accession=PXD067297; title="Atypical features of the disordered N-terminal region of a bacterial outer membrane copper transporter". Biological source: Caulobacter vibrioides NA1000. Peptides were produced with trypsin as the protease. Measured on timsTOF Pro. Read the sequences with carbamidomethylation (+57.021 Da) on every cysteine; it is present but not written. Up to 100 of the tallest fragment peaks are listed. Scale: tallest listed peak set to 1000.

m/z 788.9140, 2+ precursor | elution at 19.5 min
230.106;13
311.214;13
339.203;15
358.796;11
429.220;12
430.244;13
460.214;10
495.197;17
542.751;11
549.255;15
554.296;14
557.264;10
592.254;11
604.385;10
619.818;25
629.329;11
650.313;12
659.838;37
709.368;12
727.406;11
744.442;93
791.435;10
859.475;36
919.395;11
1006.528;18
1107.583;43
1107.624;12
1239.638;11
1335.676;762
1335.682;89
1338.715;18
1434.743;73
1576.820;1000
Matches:
#1 AAVPMTFDAAGKNKR | very high
PTMs: none; Formula: C68H113N21O20S; Precursor error: -3.6 ppm; Matched intensity: 60%; Cleavages seen: 7 of 14; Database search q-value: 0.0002; Protein: Vitamin B12 receptor (CCNA_01826, A0A0H3C7I0); Protein positions: 312-326; Protein's organism: Caulobacter vibrioides; Order not fixed by the main ion series: A9-R15
Fragment annotation: 339.203 b4 | 430.244 y8++ | 554.296 y10++ | 619.818 y11++ | 659.838 y12-NH3++ | 709.368 y13-NH3++ | 744.442 y7 | 859.475 y8 | 1006.528 y9 | 1107.583 y10 | 1335.682 y12 | 1434.743 y13 | 1576.820 precursor